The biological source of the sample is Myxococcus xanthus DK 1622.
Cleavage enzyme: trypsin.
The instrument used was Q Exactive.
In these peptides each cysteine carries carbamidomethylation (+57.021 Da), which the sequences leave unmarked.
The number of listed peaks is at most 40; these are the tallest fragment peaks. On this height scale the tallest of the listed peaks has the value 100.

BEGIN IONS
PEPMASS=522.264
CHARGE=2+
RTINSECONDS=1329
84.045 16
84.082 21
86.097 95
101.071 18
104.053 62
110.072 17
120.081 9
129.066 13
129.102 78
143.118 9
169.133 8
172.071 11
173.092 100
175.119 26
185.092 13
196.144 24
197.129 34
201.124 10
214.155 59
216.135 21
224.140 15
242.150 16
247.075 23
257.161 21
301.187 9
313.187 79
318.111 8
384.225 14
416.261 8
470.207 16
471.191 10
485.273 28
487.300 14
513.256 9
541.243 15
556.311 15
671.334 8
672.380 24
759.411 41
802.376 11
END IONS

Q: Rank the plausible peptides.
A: QIMDAPSKPG [99%]

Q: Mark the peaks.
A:
173.092: y2
86.097: imm. L/I
313.187: internal-PSK
104.053: imm. M
214.155: a2
485.273: y5
247.075: internal-MD
216.135: internal-SK
84.082: imm. K-NH3
101.071: a1
84.045: imm. Q-NH3
470.207: b4-H2O
242.150: b2
541.243: b5-H2O
556.311: y6
224.140: b2-H2O
384.225: internal-APSK
185.092: internal-PS
802.376: y8
471.191: b4-NH3
301.187: y3
513.256: precursor-H2O^2+
671.334: y7
318.111: internal-MDA

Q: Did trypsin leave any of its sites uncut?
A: No missed sites.